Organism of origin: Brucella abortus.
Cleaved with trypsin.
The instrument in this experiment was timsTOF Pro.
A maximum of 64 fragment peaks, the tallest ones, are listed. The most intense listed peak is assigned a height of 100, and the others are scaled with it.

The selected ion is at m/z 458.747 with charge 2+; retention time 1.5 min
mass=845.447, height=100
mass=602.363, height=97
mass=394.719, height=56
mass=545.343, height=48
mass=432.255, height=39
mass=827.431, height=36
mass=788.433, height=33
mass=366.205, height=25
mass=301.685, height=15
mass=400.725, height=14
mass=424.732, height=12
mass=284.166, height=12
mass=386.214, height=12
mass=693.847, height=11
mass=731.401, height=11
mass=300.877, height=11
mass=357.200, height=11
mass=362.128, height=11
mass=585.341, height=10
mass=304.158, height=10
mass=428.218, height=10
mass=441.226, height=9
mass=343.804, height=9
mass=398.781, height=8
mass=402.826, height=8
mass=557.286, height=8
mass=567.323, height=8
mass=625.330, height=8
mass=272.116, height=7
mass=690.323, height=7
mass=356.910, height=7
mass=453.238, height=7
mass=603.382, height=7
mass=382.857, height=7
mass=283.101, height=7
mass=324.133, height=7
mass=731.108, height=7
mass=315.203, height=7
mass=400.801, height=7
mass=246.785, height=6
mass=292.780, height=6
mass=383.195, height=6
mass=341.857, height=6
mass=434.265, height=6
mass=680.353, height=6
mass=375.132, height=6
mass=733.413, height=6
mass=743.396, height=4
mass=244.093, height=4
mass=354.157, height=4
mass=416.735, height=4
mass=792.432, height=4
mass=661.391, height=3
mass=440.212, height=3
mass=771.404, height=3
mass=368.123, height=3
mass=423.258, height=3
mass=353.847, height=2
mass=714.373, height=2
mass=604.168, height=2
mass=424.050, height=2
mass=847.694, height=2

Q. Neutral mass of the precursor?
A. 915.479 Da, from (m/z − 1.00728) × 2.

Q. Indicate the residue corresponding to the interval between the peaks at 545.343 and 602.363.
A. They sit 57.020 apart, and that matches glycine (G) (residue mass 57.021).

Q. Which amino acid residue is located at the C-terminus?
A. Arginine, i.e. R.

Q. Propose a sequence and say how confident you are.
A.
1. AGGEGLKER (very high, 99%)

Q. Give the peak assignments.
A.
  304.158 y2
  432.255 y3
  545.343 y4
  602.363 y5
  301.685 y5(2+)
  731.401 y6
  366.205 y6(2+)
  788.433 y7
  394.719 y7(2+)
  845.447 y8
  585.341 y5-NH3
  714.373 y6-NH3
  357.200 y6-H2O(2+)
  771.404 y7-NH3
  827.431 y8-H2O
  244.093 int(GGE)

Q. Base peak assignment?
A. m/z 845.447 is identified as y8, representing the last 8 residues (GGEGLKER), charge 1+.

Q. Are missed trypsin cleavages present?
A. 1 (after K7).

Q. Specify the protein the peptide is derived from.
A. Biopolymer transport protein ExbB (exbB, Q57BL1), residues 169 to 177.

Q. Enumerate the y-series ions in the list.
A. y2, y3, y4, y5, y6, y7 and y8.